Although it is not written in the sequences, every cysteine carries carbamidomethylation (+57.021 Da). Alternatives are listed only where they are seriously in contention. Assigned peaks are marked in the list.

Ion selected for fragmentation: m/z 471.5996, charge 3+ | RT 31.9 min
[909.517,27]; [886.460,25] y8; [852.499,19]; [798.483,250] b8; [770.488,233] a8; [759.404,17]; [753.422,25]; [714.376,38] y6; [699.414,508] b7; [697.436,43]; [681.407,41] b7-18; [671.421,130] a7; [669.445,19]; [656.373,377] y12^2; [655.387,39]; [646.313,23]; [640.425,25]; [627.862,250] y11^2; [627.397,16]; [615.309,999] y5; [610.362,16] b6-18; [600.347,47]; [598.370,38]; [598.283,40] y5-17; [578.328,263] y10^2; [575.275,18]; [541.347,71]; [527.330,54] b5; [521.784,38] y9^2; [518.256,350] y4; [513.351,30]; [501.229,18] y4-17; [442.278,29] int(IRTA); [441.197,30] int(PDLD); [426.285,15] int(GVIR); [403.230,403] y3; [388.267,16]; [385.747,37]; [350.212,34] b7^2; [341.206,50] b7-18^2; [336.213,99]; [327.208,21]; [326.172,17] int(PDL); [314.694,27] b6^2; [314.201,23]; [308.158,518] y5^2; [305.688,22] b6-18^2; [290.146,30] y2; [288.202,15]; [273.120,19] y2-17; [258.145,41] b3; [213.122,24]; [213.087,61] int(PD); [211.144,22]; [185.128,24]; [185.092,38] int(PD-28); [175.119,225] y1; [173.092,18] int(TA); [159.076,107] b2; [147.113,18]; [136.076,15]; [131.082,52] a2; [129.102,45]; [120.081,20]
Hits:
  TGVIRTAVPDLDR 99%
PTMs: none
Elemental formula: C60H105N19O20
Intensity explained: 87%
Bonds covered: 12 of 12
Order not fixed by the main ion series: none

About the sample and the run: Peptides were fragmented with HCD. Sample: chemically synthesised peptides.